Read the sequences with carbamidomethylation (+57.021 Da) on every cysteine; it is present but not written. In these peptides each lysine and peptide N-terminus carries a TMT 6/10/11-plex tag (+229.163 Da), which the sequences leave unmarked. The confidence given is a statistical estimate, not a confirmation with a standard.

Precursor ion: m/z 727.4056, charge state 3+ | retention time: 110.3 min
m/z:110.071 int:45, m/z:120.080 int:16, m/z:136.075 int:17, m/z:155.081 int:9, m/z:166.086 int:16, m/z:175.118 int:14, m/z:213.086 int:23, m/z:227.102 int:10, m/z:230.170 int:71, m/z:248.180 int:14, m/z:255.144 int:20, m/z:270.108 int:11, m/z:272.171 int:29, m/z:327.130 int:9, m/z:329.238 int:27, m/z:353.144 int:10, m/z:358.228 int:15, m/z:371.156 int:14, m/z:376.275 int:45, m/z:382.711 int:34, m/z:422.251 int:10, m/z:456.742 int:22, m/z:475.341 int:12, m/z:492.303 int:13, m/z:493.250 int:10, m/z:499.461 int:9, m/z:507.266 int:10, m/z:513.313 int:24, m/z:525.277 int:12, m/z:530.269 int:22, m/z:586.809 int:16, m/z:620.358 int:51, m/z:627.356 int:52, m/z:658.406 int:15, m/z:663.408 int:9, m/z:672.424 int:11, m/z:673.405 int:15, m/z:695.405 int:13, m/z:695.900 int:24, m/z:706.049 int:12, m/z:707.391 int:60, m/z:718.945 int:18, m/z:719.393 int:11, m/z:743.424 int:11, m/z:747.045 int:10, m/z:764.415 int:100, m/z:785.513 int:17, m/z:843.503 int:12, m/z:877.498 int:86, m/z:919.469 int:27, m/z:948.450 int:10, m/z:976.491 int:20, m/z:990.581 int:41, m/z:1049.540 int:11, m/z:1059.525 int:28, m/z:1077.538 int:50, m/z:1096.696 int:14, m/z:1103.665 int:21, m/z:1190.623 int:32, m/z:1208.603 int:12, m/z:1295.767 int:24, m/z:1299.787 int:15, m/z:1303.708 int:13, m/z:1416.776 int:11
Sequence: VYQSPDGTLLIHNLQPR (confident, 99%)
PTMs: only the fixed ones | Chemical formula: C95[13C]4H159N26[15N]O28 | Calculated monoisotopic mass: 2179.1952 Da | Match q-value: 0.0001 | Protein match: Papilin, proteoglycan like sulfated glycoprotein (PAPLN, A0ABI7ZKJ8) | Position in protein: 1269-1285 | Species: Felis catus | Observed mass: 2179.195 Da | Stretches of unproven order: P5-D6, L14-Q15
Ion assignments:
mz,ion
110.071,Imm-H
136.075,Imm-Y
175.118,y1
213.086,internal PD
230.170,tag ion
255.144,y2-NH3
270.108,internal PDG
272.171,y2
329.238,b1
371.156,internal PDGT
382.711,y6++
492.303,b2
493.250,internal HNLQ
513.313,y4
620.358,b3
627.356,y5
707.391,b4
764.415,y6
877.498,y7
919.469,b6
976.491,b7
990.581,y8
1049.540,a8
1059.525,b8-H2O
1077.538,b8
1103.665,y9
1190.623,b9
1303.708,b10

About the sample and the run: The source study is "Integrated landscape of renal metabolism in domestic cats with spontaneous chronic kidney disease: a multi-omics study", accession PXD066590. The biological source of the sample is Felis catus. Sample conditions: material: kidney cortex. Protein cleavage by trypsin. Spectra from Orbitrap Fusion Lumos.